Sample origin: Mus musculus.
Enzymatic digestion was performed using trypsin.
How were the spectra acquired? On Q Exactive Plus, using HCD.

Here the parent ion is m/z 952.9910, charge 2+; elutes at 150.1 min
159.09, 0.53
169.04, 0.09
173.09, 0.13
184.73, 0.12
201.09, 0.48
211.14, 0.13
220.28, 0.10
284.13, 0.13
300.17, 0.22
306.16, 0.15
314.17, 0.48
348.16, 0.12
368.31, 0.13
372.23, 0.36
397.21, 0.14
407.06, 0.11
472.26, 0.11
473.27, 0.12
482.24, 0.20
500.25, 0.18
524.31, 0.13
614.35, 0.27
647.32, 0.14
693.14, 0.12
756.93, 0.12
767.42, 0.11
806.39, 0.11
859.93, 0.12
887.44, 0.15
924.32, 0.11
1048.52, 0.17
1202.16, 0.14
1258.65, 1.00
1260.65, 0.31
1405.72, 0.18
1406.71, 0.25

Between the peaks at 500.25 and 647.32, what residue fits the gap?
The distance between the peaks is 147.07, which fits the residue mass of phenylalanine (F), 147.07.

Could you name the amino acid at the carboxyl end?
It is lysine (K).

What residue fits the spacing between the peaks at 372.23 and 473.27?
The distance between the peaks is 101.04, which fits the residue mass of threonine (T), 101.05.

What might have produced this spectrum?
EALWFPLLEAMMTPQK - 99%

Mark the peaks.
1258.65 → y11
159.09 → imm(W)
201.09 → b2
314.17 → b3
372.23 → y3
1406.71 → y12 M+1
300.17 → int. LW
482.24 → b4-H2O
500.25 → b4
1405.72 → y12
1048.52 → y9
647.32 → b5
524.31 → int. PLLEA
173.09 → a2
211.14 → int. PL
473.27 → y4
806.39 → y7
472.26 → a4

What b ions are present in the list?
b2, b3, b4 and b5.

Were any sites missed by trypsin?
No site was missed.

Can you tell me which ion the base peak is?
The peak at m/z 1258.65 is y11: the last 11 residues (PLLEAMMTPQK), charge 1+.